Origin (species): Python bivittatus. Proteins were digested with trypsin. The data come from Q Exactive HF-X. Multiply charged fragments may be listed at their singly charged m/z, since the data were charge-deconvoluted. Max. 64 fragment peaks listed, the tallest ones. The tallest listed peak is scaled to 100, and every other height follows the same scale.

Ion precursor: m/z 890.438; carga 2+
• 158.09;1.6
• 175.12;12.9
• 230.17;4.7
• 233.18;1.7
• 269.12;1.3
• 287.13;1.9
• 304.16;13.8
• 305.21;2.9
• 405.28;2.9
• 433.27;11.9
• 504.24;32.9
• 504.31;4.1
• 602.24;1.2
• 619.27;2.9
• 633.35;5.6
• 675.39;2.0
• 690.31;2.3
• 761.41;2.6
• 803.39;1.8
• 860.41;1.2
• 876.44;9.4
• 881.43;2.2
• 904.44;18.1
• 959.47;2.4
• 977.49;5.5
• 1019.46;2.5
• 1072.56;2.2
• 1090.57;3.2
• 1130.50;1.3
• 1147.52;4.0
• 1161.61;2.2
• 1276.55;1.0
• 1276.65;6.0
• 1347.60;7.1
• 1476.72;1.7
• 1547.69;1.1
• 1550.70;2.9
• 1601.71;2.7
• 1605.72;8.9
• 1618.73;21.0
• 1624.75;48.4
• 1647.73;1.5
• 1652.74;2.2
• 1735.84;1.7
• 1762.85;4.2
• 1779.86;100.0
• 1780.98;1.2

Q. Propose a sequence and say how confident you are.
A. (tmtpro)-QAEQDTLADAEER, 99%

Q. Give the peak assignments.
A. 1779.86 [p]; 504.24 [y(4)]; 904.44 [y(8)]; 304.16 [y(2)]; 175.12 [y(1)]; 433.27 [b(1)]; 876.44 [b(5)]; 1347.60 [y(12)]; 633.35 [b(3)]; 977.49 [b(6)]; 504.31 [b(2)]; 1147.52 [y(10)]; 1090.57 [b(7)]; 405.28 [a(1)]; 619.27 [y(5)]; 305.21 [cleaved tag]; 761.41 [b(4)]; 1019.46 [y(9)]; 959.47 [b(6)-H2O]; 690.31 [y(6)]; 1161.61 [b(8)]; 881.43 [p-H2O^2]; 1072.56 [b(7)-H2O]; 287.13 [y(2)-NH3]; 803.39 [y(7)]; 1476.72 [b(11)]; 158.09 [y(1)-NH3]; 1130.50 [y(10)-NH3]; 602.24 [y(5)-NH3]

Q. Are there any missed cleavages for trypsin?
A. It has none.

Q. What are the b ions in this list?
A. b1, b2, b3, b4, b5, b6, b7, b8 and b11.